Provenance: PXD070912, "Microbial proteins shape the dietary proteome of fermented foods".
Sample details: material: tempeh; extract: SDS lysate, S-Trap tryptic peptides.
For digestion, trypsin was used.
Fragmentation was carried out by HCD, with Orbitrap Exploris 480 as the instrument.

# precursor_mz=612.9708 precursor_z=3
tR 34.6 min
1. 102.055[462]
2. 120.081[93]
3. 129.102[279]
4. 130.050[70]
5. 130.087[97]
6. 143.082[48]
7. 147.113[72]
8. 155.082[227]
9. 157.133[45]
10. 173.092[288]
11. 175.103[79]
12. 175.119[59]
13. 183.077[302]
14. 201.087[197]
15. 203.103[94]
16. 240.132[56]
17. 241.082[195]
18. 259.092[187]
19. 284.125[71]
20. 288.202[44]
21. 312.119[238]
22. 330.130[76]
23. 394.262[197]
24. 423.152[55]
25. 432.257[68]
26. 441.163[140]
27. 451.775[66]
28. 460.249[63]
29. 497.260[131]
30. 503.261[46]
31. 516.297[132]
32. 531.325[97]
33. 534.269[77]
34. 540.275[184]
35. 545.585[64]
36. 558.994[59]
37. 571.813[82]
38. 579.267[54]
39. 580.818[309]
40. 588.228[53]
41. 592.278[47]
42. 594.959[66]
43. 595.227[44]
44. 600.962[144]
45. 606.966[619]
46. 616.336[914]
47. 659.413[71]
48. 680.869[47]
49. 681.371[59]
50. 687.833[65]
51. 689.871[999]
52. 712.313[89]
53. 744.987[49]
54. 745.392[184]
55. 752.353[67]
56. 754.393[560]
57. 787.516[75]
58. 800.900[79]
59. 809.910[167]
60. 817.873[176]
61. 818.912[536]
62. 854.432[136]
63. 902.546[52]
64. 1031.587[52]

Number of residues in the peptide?
Residues: 15.

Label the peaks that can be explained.
  175.119 y1
  432.257 y3
  531.325 y4
  787.516 y6
  394.262 y6(2+)
  902.546 y7
  451.775 y7(2+)
  1031.587 y8
  516.297 y8(2+)
  580.818 y9(2+)
  616.336 y10(2+)
  689.871 y11(2+)
  754.393 y12(2+)
  503.261 y12(3+)
  818.912 y13(2+)
  854.432 y14(2+)
  201.087 b2
  330.130 b3
  571.813 y9-18(2+)
  680.869 y11-18(2+)
  745.392 y12-18(2+)
  809.910 y13-18(2+)
  183.077 b2-18
  312.119 b3-18
  441.163 b4-18
  588.228 b5-18
  102.055 a1
  173.092 a2
  606.966 precursor-18(3+)
  241.082 int. EE-18
  259.092 int. EE
  120.081 imm. F
  681.371 y11-18(2+) M+1

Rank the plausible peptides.
1. EAEEFAEEDKKVKER 0.99